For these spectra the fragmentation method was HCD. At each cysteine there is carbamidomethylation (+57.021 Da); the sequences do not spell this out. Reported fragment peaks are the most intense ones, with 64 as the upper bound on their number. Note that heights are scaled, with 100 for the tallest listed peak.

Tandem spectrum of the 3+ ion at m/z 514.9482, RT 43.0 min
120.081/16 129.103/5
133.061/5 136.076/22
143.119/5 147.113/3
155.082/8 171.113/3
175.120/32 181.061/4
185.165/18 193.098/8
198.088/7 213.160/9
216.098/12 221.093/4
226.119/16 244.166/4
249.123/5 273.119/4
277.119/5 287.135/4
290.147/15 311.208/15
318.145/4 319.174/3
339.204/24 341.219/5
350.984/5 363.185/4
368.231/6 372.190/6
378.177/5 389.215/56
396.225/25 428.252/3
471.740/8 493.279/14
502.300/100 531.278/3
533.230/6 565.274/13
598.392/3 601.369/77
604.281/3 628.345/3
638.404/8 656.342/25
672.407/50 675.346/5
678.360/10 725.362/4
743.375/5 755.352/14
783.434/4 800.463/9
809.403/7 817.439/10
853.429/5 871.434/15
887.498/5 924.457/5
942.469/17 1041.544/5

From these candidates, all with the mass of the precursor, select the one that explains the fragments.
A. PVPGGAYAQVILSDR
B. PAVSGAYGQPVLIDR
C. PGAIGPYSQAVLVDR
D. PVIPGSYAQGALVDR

(C)
Compare the matched b and y ions: 2 for A, 2 for B, 18 for C and 5 for D.

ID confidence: confident, 99%
Identified fragments: 502.300 = y4 | 601.369 = y5 | 389.215 = y3 | 672.407 = y6 | 175.120 = y1 | 396.225 = b5 | 656.342 = b7 | 339.204 = b4 | 136.076 = immonium Y | 185.165 = internal VL-28 | 942.469 = b10 | 226.119 = b3 | 290.147 = y2 | 871.434 = b9 | 311.208 = a4 | 493.279 = b6 | 216.098 = internal SQ | 213.160 = internal VL | 800.463 = y7 | 155.082 = b2 | 198.088 = internal SQ-18 | 372.190 = y3-17 | 368.231 = a5 | 887.498 = y8 | 853.429 = b9-18 | 143.119 = internal IG-28 | 743.375 = b8 | 1041.544 = b11 | 924.457 = b10-18 | 273.119 = y2-17 | 783.434 = y7-17 | 287.135 = internal SQA | 318.145 = internal GPY | 725.362 = b8-18 | 628.345 = a7 | 171.113 = internal IG